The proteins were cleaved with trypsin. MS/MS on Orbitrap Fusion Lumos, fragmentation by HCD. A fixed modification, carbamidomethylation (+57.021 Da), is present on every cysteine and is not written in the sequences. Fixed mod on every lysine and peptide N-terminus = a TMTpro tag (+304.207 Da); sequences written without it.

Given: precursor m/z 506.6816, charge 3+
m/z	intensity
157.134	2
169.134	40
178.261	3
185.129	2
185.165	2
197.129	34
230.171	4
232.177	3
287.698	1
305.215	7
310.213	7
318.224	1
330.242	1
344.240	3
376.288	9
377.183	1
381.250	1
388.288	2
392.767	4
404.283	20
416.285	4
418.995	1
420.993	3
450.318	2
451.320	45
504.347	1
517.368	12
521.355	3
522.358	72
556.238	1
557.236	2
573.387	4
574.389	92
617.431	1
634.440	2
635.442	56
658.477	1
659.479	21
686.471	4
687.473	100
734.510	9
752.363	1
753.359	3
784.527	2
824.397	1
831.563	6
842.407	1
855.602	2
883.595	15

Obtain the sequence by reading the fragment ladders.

The 3+ precursor at m/z 506.6816 corresponds to a neutral mass of 1517.023 Da.

For the y series, read from the C-terminus and start from water plus a proton (19.018):
y1 451.320: +432.302 = K(+304.21)
y2 522.358: +71.038 = A
y3 635.442: +113.084 = L/I
y4 734.510: +99.068 = V
y5 831.563: +97.053 = P
Whole peptide (MH+) minus the last y ion: 686.47 = an unread stretch

In the b series, reading runs from the N-terminus and begins at a proton (1.007):
b1 404.283: +403.276 = V with the terminal +304.21
b2 517.368: +113.085 = L/I
b3 574.389: +57.021 = G
b4 687.473: +113.084 = L/I
b5 784.527: +97.054 = P
b6 883.595: +99.068 = V
Last b ion to whole peptide (MH+, less water): 616.42 = an unread stretch

Match = VLGIPVIAK, mass (calc.) = 1517.020 Da. The mass differences alone cannot distinguish L from I.

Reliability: confident, 99%
Peaks accounted for: b4 (687.473), b3 (574.389), y2 (522.358), y3 (635.442), y1 (451.320), int PV-CO (169.134), int PV (197.129), a4 (659.479), b1 (404.283), b6 (883.595), b2 (517.368), a1 (376.288), y4 (734.510), tag ion (305.215), int IPV (310.213), y5 (831.563), y5 2+ (416.285), int IA-CO (157.134), int IA (185.129), b5 (784.527), a6 (855.602), int LGIP (381.250), y3-H2O (617.431), y3 2+ (318.224), y2-H2O (504.347)